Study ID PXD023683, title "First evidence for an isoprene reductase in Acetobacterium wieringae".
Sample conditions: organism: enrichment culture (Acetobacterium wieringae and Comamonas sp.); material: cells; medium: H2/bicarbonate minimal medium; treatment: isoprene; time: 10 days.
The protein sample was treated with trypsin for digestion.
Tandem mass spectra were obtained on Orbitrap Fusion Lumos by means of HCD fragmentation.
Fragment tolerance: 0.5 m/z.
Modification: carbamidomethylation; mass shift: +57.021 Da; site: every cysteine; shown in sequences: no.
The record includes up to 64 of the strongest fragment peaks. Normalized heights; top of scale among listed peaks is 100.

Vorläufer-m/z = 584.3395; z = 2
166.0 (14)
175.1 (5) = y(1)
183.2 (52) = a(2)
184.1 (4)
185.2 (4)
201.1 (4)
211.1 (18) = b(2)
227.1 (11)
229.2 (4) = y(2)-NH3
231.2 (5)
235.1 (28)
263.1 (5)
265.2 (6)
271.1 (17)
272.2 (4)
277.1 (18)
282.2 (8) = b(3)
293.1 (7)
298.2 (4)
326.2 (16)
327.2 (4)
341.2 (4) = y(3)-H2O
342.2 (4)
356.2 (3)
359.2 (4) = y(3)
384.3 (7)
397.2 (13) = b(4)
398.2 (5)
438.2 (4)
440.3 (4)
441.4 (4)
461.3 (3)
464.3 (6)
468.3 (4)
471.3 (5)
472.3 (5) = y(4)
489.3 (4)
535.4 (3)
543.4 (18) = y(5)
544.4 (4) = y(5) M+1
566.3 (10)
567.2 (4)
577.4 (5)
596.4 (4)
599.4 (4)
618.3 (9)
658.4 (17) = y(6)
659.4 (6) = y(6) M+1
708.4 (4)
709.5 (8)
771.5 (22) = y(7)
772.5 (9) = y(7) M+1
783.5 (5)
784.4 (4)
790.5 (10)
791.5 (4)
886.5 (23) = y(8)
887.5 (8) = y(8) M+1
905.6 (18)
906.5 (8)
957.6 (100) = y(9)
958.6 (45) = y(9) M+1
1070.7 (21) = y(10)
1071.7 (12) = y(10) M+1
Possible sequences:
1) PIADLDALLAR | very strong
Modifications: none | Precursor error: -1.3 ppm | Share of listed intensity explained: 57% | Residues the ladder does not order: L9-A10